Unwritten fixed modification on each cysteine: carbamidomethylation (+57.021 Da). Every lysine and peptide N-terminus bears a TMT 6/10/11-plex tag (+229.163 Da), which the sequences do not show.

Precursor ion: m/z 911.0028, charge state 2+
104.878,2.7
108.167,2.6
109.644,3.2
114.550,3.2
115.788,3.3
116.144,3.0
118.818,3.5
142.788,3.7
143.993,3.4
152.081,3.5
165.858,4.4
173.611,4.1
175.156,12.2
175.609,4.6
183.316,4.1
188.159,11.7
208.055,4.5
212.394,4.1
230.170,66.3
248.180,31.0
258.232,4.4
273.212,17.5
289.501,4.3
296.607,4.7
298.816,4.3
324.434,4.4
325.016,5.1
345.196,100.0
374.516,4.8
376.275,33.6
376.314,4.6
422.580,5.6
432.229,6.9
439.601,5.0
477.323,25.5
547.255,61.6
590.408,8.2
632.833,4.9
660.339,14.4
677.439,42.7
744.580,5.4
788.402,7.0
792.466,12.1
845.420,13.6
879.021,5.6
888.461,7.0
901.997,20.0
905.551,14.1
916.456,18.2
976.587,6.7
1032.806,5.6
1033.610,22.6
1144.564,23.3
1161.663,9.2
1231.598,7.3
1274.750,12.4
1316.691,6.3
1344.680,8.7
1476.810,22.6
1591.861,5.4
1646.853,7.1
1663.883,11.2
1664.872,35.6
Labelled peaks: y1 (376.275); y2 (477.323); y3 (590.408); y4 (677.439); y5 (792.466); y6 (905.551); y7 (976.587); y8 (1033.610); y9 (1161.663); y10 (1274.750); y12 (1476.810); b1 (345.196); b2 (432.229); b3 (547.255); b4 (660.339); b5 (788.402); b6 (845.420); b7 (916.456); b9 (1144.564); b10 (1231.598); b11 (1344.680); a7 (888.461); a11 (1316.691); p-H2O++ (901.997); whole tag (230.170)
ID: N[Deamidated]SDIQGALDSITK (prob. 99%)
PTMs: deamidation on N1
Formula: C72[13C]8H135N17[15N]2O28
Theoretical neutral mass: 1819.9933 Da
Precursor mass error: -1.2 ppm
Backbone bonds with an ion: 12 of 12
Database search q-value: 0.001
From protein: Laminin subunit beta-1 (Lamb1, P02469)
Species: Mus musculus
Stretches of unproven order: none

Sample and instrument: The sample under study is from Mus musculus. Recorded for this sample: strain: C57BL/6J; genotype: wild type. The protease here was trypsin. Instrument: Orbitrap Fusion Lumos.